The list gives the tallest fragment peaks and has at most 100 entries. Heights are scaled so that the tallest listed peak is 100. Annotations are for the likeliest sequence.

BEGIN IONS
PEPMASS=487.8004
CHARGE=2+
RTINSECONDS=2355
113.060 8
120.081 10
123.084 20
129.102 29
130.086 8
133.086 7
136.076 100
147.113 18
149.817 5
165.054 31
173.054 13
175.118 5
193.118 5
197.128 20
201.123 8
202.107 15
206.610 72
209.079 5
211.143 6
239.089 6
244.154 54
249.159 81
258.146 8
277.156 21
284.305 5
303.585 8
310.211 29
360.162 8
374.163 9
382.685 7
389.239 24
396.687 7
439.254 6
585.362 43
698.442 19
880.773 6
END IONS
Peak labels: 136.076 -> Imm-Y, 249.159 -> a2, 585.362 -> y5, 129.102 -> y1-H2O, 310.211 -> IPV internal, 389.239 -> y3, 277.156 -> b2, 197.128 -> PV internal, 698.442 -> y6, 147.113 -> y1, 258.146 -> y2-H2O, 130.086 -> y1-NH3, 439.254 -> PVLE internal, 211.143 -> IP internal
Leading candidate: YIIPVLEK, fairly high
Molecular formula: C48H79N9O12
Precursor error: +1.5 ppm
Share of listed intensity explained: 57%
Backbone bonds with an ion: 4 of 7
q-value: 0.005
Protein's organism: Pyrococcus furiosus
Precursor neutral mass: 973.586 Da
Stretches of unproven order: Y1-I2, P4-V5, L6-E7

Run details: The origin of the sample is Pyrococcus furiosus. Experimental condition: material: His-tag affinity eluate from cell lysate; genotype: His-tagged rpoD (RNA polymerase subunit D); treatment: pulldown bait: His-tagged RNA polymerase; time: 12 hours growth; medium: half-strength SME with yeast extract, peptone, pyruvate; setting: 95 °C, anaerobic. Enzymatic digestion was performed using trypsin. Which instrument? Q Exactive HF.